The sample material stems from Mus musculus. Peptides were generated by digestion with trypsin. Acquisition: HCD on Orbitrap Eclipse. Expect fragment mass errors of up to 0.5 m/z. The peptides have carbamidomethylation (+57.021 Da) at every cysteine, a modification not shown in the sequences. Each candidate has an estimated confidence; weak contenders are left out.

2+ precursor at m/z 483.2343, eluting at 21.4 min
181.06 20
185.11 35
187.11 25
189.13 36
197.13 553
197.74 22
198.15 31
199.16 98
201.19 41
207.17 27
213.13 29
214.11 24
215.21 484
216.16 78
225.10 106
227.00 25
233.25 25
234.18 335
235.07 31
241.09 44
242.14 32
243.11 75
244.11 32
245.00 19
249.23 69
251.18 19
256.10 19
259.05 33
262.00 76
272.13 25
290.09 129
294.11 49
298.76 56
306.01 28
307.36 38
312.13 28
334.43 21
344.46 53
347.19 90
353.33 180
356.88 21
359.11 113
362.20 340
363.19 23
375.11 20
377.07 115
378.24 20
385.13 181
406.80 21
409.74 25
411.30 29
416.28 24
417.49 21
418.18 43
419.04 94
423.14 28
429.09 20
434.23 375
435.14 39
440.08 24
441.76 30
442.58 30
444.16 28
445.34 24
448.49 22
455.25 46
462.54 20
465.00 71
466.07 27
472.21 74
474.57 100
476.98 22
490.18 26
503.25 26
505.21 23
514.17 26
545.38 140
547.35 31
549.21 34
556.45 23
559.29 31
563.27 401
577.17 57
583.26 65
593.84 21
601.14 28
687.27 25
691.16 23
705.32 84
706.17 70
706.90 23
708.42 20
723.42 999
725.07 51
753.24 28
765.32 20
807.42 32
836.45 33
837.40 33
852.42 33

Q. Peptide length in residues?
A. Number of residues: 8.

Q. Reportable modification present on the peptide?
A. No, none.

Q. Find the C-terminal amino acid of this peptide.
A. Lysine, K.

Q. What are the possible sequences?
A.
1) EICESISK, 0.99

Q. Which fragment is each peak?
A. a(2) (215.21); b(2)-H2O (225.10); y(2) (234.18); b(2) (243.11); y(3) (347.19); y(6)-H2O++ (353.33); y(6)++ (362.20); a(3) (375.11); b(3)-H2O (385.13); y(4)-H2O (416.28); y(7)++ (419.04); y(4) (434.23); y(4) iso1 (435.14); b(4)-H2O (514.17); y(5) (563.27); y(6)-H2O (705.32); y(6) (723.42); y(7) (836.45)

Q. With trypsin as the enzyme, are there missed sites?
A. No missed sites.